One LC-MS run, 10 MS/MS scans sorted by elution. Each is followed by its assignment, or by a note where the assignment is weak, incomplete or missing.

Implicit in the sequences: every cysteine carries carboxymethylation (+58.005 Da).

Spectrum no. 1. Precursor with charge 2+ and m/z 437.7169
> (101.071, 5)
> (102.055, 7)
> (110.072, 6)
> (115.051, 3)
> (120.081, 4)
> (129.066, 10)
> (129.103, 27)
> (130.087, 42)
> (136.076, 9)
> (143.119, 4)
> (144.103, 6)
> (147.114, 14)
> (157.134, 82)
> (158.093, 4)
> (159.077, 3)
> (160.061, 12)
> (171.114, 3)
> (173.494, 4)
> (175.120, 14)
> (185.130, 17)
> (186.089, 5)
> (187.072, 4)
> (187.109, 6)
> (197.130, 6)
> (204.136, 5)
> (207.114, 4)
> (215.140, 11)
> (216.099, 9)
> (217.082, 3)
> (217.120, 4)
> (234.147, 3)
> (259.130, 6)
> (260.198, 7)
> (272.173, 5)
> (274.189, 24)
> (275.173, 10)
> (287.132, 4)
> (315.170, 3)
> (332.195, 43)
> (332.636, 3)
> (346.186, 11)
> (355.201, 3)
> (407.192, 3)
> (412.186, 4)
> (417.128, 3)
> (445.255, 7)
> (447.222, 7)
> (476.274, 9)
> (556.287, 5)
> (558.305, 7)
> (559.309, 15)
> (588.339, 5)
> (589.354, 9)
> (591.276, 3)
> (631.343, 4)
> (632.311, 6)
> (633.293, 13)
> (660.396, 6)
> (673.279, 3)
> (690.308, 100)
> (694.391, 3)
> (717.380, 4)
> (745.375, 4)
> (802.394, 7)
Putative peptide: QIDDQQK
Confidence: uncertain, 50%
Competing matches: EGEANGVAK, outside chance, 5%
The fragments do not clearly separate these candidates.
Neutral mass: 873.419 Da
Labelled peaks (first sequence): {"147.114": "y(1)+", "275.173": "y(2)+", "633.293": "y(5)+", "129.103": "y(1)-H2O+", "130.087": "y(1)-NH3+", "101.071": "a(1)+"}

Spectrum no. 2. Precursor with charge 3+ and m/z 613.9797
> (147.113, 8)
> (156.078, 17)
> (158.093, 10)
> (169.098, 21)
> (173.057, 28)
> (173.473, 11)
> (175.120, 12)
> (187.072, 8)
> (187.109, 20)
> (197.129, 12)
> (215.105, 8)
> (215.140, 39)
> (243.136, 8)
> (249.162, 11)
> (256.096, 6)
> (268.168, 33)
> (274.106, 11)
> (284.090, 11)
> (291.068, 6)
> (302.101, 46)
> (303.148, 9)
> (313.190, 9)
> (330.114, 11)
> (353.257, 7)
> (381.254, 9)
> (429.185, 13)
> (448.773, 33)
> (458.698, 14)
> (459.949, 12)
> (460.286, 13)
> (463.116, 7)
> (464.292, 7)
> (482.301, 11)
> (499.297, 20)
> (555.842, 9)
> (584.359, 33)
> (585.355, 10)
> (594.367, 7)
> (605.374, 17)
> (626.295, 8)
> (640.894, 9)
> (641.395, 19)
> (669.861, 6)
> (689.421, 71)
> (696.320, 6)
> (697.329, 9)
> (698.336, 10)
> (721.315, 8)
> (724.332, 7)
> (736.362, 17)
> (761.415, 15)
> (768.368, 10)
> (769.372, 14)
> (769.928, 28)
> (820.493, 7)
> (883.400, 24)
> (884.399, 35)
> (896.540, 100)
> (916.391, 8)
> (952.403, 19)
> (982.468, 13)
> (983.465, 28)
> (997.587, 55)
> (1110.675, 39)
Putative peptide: DGECPAVITPSKPLAQR
Confidence: secure, 99%
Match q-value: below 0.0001
Neutral mass: 1838.917 Da
Labelled peaks: {"175.120": "y(1)+", "584.359": "y(5)+", "896.540": "y(8)+", "448.773": "y(8)++", "997.587": "y(9)+", "499.297": "y(9)++", "1110.675": "y(10)+", "555.842": "y(10)++", "605.374": "y(11)++", "640.894": "y(12)++", "689.421": "y(13)++", "769.928": "y(14)++", "173.057": "b(2)+", "302.101": "b(3)+", "463.116": "b(4)+", "158.093": "y(1)-NH3+", "761.415": "y(14)-NH3++", "284.090": "b(3)-H2O+", "274.106": "a(3)+", "169.098": "internal PA", "187.072": "internal GE", "197.129": "internal IT-H2O", "215.140": "internal IT", "268.168": "internal PAV", "291.068": "internal EC", "313.190": "internal PSK", "330.114": "internal CPA", "381.254": "internal PAVI", "429.185": "internal CPAV", "482.301": "internal PAVIT", "594.367": "internal PSKPLA"}

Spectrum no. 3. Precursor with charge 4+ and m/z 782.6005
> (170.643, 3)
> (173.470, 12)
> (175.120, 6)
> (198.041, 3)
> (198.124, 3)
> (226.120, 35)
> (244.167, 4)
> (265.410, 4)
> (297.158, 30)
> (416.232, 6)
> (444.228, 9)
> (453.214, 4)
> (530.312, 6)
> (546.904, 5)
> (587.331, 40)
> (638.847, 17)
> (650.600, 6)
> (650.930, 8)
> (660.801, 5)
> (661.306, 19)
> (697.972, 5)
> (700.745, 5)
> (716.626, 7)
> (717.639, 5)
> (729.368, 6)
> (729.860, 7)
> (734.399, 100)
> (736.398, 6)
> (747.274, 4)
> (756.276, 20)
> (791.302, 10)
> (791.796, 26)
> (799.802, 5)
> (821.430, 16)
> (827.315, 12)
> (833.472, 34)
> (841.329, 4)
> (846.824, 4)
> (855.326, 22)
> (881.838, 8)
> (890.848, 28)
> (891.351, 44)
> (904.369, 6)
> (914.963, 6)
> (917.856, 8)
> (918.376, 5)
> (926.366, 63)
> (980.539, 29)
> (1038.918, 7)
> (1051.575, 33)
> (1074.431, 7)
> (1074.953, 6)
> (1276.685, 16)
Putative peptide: TPHGTSEEGHCEEEQAAPQAFVFGQNLR
Confidence: probable, 90%
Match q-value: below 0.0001
Neutral mass: 3126.373 Da
Labelled peaks: {"175.120": "y(1)+", "530.312": "y(4)+", "587.331": "y(5)+", "734.399": "y(6)+", "833.472": "y(7)+", "980.539": "y(8)+", "1051.575": "y(9)+", "1276.685": "y(11)+", "638.847": "y(11)++", "791.302": "b(14)++", "855.326": "b(15)++", "890.848": "b(16)++", "926.366": "b(17)++", "1038.918": "b(19)++", "1074.431": "b(20)++", "716.626": "b(20)+++", "846.824": "b(15)-NH3++", "881.838": "b(16)-H2O++", "917.856": "b(17)-NH3++", "198.124": "internal PQ-CO", "226.120": "internal PQ", "297.158": "internal APQ", "444.228": "internal PQAF", "891.351": "b(16)++ isotope"}

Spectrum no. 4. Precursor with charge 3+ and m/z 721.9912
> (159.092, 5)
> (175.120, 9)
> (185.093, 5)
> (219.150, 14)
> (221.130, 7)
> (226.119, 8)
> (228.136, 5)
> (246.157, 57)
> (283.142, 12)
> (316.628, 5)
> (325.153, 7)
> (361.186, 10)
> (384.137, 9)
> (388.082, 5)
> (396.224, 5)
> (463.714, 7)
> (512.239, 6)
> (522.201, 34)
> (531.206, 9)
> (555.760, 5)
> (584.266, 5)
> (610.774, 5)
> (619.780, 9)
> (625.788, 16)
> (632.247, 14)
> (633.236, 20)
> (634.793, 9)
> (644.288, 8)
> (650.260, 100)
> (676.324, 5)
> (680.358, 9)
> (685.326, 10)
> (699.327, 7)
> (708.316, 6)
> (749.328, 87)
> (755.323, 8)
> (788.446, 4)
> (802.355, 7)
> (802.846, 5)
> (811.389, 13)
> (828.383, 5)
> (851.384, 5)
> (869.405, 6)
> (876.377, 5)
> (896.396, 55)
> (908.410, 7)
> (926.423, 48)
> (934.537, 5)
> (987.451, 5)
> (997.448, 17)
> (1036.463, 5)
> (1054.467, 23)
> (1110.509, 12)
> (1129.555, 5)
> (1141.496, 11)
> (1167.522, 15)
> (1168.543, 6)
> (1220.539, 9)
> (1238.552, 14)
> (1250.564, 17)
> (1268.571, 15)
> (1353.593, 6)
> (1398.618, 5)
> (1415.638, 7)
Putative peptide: GPQLFHMDPSGTFVQCDAR
Confidence: secure, 99%
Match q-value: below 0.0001
Neutral mass: 2162.952 Da
Labelled peaks: {"175.120": "y(1)+", "246.157": "y(2)+", "361.186": "y(3)+", "522.201": "y(4)+", "650.260": "y(5)+", "749.328": "y(6)+", "896.396": "y(7)+", "997.448": "y(8)+", "1054.467": "y(9)+", "1141.496": "y(10)+", "1238.552": "y(11)+", "619.780": "y(11)++", "1353.593": "y(12)+", "283.142": "b(3)+", "396.224": "b(4)+", "680.358": "b(6)+", "811.389": "b(7)+", "926.423": "b(8)+", "463.714": "b(8)++", "512.239": "b(9)++", "1110.509": "b(10)+", "555.760": "b(10)++", "1167.522": "b(11)+", "584.266": "b(11)++", "1268.571": "b(12)+", "634.793": "b(12)++", "1415.638": "b(13)+", "632.247": "y(5)-H2O+", "633.236": "y(5)-NH3+", "316.628": "y(5)-H2O++", "1036.463": "y(9)-H2O+", "1220.539": "y(11)-H2O+", "610.774": "y(11)-H2O++", "876.377": "y(15)-NH3++", "908.410": "b(8)-H2O+", "1250.564": "b(12)-H2O+", "625.788": "b(12)-H2O++", "1398.618": "b(13)-NH3+", "699.327": "b(13)-H2O++", "185.093": "internal PS", "226.119": "internal PQ", "228.136": "internal VQ", "384.137": "internal HMD", "531.206": "internal FHMD"}

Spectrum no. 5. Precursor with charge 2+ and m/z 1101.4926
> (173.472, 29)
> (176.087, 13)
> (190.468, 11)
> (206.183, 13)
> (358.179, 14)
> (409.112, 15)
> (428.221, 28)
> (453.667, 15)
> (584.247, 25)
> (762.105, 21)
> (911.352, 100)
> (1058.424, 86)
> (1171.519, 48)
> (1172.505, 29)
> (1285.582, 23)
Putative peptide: TSGTVEDDLIIFPDDCEFK
Confidence: uncertain, 60%
Neutral mass: 2200.971 Da
Labelled peaks: {"584.247": "y(4)+", "911.352": "y(7)+", "1058.424": "y(8)+", "1171.519": "y(9)+", "428.221": "b(5)-H2O+"}

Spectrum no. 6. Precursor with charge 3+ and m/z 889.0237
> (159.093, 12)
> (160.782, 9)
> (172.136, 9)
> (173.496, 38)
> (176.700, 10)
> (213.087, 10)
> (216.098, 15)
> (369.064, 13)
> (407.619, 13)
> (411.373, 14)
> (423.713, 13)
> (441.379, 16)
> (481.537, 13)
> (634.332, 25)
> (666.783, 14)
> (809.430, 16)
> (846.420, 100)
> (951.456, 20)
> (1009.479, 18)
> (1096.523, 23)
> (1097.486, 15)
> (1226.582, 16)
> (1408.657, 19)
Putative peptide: DGSDYEGWCWPGSASYPDFTNPR
Confidence: uncertain, 60%
Neutral mass: 2664.049 Da
Labelled peaks: {"634.332": "y(5)+", "846.420": "y(7)+", "423.713": "y(7)++", "1009.479": "y(8)+", "1096.523": "y(9)+", "1408.657": "y(13)+", "213.087": "internal PD", "216.098": "internal TN", "159.093": "immonium W"}

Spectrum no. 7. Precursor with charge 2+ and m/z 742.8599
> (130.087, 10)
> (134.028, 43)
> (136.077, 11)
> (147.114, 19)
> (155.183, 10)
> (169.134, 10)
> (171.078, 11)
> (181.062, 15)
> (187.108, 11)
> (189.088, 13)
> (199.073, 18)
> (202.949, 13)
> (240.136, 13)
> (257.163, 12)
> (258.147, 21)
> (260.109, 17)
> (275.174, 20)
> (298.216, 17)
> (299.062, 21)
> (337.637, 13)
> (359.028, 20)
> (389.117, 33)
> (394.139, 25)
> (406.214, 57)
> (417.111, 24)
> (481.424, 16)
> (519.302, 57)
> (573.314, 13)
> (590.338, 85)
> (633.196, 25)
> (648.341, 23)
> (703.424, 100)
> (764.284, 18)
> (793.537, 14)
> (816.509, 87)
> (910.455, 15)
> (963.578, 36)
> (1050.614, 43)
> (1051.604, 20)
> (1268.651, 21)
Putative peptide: ESGCSFLLALMQK
Confidence: secure, 99%
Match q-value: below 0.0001
Neutral mass: 1483.705 Da
Labelled peaks: {"147.114": "y(1)+", "275.174": "y(2)+", "406.214": "y(3)+", "519.302": "y(4)+", "590.338": "y(5)+", "703.424": "y(6)+", "816.509": "y(7)+", "963.578": "y(8)+", "1050.614": "y(9)+", "1268.651": "y(11)+", "130.087": "y(1)-NH3+", "257.163": "y(2)-H2O+", "258.147": "y(2)-NH3+", "573.314": "y(5)-NH3+", "199.073": "b(2)-H2O+", "417.111": "b(4)-H2O+", "189.088": "a(2)+", "260.109": "internal MQ", "298.216": "internal LLA"}

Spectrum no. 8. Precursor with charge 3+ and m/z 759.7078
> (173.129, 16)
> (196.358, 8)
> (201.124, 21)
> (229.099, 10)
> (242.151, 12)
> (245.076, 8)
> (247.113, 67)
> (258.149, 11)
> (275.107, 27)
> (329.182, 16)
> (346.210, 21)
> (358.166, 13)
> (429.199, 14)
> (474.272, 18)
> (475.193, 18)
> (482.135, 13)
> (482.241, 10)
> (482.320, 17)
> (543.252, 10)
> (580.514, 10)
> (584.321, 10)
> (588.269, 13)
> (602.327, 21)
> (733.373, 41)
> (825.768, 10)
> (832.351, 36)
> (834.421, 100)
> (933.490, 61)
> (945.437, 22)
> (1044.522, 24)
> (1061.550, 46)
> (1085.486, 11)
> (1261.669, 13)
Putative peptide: CIEALDELASLQVTMQQAQK
Confidence: secure, 99%
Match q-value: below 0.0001
Neutral mass: 2276.102 Da
Labelled peaks: {"346.210": "y(3)+", "474.272": "y(4)+", "602.327": "y(5)+", "733.373": "y(6)+", "834.421": "y(7)+", "933.490": "y(8)+", "1061.550": "y(9)+", "1261.669": "y(11)+", "275.107": "b(2)+", "475.193": "b(4)+", "588.269": "b(5)+", "832.351": "b(7)+", "945.437": "b(8)+", "258.149": "y(2)-NH3+", "329.182": "y(3)-NH3+", "1044.522": "y(9)-NH3+", "1085.486": "b(10)-H2O+", "247.113": "a(2)+", "173.129": "internal SL-CO", "201.124": "internal SL", "242.151": "internal LQ", "358.166": "internal LDE", "429.199": "internal EALD"}

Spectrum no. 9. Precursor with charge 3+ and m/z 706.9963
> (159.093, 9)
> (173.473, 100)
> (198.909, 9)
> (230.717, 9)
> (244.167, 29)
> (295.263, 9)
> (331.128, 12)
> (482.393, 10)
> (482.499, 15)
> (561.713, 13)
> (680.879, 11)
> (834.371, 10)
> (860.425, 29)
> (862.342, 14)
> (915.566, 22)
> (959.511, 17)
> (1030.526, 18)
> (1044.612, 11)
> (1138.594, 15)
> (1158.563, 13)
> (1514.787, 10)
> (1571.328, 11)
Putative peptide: NSEICQEVQAVCDALGVPK
Confidence: probable, 90%
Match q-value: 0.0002
Neutral mass: 2117.967 Da
Labelled peaks: {"244.167": "y(2)+", "860.425": "y(8)+", "959.511": "y(9)+", "1030.526": "y(10)+", "1158.563": "y(11)+", "1514.787": "y(14)+", "331.128": "b(3)+", "862.342": "b(7)+"}

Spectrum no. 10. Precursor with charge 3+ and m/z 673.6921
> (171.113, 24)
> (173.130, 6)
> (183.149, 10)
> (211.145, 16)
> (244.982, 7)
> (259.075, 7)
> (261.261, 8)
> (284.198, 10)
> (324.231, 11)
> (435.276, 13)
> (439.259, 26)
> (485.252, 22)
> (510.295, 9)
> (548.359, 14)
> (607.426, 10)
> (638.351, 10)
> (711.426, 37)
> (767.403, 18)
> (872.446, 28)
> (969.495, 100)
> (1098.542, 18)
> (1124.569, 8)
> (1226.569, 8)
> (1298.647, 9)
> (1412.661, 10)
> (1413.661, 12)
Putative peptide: AVLPLLDAQEPCYLLFR
Confidence: secure, 99%
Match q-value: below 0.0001
Neutral mass: 2018.054 Da
Labelled peaks: {"435.276": "y(3)+", "548.359": "y(4)+", "711.426": "y(5)+", "872.446": "y(6)+", "969.495": "y(7)+", "485.252": "y(7)++", "1098.542": "y(8)+", "1412.661": "y(11)+", "171.113": "b(2)+", "284.198": "b(3)+", "607.426": "b(6)+", "183.149": "internal LP-CO", "211.145": "internal LP", "259.075": "internal PC", "324.231": "internal LPL", "439.259": "internal PLLD", "510.295": "internal PLLDA", "1413.661": "y(11)+ isotope"}

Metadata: This one is from Mus musculus. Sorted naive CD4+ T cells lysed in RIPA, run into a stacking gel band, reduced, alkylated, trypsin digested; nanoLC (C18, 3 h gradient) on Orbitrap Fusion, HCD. The sample: material: CD4+ T cells. Digestion: trypsin. Which instrument? Orbitrap Fusion.